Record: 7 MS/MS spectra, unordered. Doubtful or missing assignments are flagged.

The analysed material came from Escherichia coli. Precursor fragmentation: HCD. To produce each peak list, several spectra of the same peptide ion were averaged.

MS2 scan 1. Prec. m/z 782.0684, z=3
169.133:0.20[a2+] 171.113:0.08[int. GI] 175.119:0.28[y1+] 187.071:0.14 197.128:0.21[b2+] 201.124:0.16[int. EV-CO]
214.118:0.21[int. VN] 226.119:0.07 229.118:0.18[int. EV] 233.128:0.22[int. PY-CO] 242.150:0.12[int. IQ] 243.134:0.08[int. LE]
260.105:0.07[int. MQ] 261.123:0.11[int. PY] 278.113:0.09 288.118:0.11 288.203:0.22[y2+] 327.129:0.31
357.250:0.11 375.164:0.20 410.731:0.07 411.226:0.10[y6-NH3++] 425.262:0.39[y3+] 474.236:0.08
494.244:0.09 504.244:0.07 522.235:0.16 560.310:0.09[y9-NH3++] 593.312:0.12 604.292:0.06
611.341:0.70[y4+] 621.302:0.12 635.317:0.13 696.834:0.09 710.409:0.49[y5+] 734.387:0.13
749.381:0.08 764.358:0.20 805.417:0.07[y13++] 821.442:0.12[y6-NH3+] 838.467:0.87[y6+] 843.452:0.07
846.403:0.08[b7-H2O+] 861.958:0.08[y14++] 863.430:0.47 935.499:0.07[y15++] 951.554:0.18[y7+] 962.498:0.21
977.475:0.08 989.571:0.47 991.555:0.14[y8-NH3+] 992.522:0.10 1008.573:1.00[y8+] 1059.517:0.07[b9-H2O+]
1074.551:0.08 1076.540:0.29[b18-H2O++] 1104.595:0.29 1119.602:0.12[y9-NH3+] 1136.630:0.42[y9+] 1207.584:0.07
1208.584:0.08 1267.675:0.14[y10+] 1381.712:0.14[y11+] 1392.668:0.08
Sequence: VPYN[+0.9840]FLEVNMQGIQVWHLR
Chance of being right: 90%
Close rivals: VPYNFLEVN[+0.9840]MQGIQVWHLR 10%
The peaks do not settle the modification site.
Protein match: Outer membrane protein Slp (slp, P37194)

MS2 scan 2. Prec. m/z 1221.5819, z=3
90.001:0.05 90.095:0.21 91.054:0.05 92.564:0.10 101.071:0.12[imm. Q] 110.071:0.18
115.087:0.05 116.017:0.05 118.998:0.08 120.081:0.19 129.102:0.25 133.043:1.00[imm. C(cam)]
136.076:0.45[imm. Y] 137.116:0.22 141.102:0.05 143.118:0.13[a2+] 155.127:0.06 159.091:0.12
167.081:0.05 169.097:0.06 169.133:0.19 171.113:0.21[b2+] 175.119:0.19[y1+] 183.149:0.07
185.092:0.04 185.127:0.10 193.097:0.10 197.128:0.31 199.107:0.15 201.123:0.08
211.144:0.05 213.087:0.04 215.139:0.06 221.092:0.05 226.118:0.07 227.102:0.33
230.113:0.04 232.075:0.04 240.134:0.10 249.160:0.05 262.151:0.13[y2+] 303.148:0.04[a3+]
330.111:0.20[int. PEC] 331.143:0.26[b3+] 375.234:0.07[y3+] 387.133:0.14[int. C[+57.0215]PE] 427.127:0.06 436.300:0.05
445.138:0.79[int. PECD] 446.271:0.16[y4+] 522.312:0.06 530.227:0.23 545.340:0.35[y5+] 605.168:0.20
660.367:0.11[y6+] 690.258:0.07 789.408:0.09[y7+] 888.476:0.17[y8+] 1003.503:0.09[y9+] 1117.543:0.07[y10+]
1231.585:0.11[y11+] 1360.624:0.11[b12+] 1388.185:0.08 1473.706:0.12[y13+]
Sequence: VAC[+57.0215]PECDIPVIYGDTQKSNVLENNDVEDVAISR
Chance of being right: 90%
Protein match: Penicillin-binding protein 1A (mrcA, P02918)

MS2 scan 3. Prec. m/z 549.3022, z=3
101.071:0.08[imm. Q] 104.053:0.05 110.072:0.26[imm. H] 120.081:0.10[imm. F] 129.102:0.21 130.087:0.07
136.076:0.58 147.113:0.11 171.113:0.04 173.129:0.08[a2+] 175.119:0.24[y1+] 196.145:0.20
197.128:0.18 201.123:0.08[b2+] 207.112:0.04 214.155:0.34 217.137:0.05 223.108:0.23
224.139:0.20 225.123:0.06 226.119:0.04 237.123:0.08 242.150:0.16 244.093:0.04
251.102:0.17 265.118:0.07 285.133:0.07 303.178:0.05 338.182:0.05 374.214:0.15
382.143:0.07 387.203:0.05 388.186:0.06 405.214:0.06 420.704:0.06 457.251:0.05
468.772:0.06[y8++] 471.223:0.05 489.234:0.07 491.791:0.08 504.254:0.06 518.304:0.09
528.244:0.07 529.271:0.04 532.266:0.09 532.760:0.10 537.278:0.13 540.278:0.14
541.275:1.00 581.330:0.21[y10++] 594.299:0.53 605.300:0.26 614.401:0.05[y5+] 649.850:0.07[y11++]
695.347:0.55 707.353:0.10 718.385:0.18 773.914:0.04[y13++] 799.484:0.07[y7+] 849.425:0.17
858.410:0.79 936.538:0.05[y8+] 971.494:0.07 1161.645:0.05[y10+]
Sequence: VTFHPQHGQQVLVR
Chance of being right: 90%

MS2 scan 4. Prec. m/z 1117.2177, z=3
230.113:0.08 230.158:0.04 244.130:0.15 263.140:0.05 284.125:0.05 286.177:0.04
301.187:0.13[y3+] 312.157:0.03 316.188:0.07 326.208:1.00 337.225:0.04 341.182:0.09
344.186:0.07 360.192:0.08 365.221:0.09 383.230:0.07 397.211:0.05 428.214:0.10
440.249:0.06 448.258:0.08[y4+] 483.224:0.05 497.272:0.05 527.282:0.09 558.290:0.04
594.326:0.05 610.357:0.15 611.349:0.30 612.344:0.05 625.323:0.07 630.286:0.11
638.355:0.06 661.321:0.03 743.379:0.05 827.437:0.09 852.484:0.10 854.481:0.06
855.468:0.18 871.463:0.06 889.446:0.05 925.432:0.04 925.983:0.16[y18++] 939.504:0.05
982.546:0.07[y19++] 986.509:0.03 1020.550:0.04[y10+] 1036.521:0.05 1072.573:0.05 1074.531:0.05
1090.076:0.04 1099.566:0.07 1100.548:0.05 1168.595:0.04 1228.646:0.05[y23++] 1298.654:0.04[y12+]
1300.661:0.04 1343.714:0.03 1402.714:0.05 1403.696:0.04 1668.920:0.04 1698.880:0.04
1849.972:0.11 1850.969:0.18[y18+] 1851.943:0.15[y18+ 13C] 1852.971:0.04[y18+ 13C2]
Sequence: VMAENSVYYLSEIPGVN[+0.9840]AIMFGHAHAVFPGK
Chance of being right: 60%

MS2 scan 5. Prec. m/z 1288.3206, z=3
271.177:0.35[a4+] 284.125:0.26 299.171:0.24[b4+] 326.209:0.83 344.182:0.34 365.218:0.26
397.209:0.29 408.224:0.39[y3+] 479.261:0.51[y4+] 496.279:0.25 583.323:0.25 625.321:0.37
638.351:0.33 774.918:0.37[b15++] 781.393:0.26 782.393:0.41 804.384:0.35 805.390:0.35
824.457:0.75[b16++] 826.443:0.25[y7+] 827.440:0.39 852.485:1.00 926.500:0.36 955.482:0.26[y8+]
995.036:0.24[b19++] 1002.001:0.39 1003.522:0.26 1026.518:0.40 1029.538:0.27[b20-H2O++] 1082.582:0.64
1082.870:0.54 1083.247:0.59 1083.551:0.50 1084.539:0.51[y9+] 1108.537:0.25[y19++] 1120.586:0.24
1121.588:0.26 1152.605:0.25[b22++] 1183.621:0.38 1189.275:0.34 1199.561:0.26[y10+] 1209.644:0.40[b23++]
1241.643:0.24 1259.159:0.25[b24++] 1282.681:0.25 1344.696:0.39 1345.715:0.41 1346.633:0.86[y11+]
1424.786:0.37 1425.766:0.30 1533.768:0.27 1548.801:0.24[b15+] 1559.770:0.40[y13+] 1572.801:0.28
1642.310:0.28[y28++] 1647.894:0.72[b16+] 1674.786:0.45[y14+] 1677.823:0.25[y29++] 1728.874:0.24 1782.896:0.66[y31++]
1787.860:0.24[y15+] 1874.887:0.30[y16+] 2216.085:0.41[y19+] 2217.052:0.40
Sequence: VGAAPLAAFSQIRHEVPMLSLDNVFDEESFLAFNK
Chance of being right: 99%
Protein match: DNA ligase (ligA, P15042)

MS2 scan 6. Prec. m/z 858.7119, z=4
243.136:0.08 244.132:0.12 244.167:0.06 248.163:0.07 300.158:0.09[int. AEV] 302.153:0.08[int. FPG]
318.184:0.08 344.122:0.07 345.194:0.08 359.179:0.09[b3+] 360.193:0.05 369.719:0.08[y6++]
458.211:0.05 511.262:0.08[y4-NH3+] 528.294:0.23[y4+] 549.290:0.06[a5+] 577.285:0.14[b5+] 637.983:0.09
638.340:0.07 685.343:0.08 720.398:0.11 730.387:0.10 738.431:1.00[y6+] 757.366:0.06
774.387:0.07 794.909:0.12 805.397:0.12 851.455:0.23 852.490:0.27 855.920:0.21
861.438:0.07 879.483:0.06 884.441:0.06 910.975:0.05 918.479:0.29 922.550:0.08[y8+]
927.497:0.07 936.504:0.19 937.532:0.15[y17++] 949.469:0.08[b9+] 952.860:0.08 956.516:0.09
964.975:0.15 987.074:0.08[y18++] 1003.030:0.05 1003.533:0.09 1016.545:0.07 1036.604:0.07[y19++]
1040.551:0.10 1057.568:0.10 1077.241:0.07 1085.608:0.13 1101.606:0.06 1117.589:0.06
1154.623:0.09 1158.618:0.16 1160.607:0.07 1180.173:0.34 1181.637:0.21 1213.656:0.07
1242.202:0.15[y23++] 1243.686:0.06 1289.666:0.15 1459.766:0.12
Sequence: VMQAFPGAFPNAEVVGNPVRTDVLALPLPQQR
Chance of being right: 90%
Protein match: UDP-N-acetylglucosamine--N-acetylmuramyl-(pentapeptide) pyrophosphoryl-undecaprenol N-acetylglucosamine transferase (murG, P17443)

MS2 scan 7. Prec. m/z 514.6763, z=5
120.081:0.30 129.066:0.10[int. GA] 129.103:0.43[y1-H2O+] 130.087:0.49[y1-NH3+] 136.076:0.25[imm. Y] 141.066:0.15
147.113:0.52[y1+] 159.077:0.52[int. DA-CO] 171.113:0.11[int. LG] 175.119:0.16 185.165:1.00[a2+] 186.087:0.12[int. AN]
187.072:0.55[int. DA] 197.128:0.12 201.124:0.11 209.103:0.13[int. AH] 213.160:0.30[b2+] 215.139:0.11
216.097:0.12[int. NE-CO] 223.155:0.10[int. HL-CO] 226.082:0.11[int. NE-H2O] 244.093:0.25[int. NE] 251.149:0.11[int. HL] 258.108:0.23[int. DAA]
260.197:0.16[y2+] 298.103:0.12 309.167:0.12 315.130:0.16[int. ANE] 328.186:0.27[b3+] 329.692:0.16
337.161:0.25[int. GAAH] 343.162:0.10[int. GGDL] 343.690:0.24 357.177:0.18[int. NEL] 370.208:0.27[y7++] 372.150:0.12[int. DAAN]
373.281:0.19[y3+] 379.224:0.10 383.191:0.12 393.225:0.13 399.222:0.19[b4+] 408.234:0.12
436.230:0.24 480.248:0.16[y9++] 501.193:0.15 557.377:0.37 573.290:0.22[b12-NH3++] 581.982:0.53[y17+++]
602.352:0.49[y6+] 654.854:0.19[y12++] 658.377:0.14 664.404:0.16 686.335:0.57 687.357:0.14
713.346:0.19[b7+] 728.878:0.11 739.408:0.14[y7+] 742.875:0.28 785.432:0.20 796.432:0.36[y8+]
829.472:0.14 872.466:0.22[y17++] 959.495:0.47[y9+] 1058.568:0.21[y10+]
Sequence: VIDAANELGAAHVHLVYGHGGDLLK
Chance of being right: 99%
Protein match: Bifunctional protein GlmU (glmU, P0ACC7)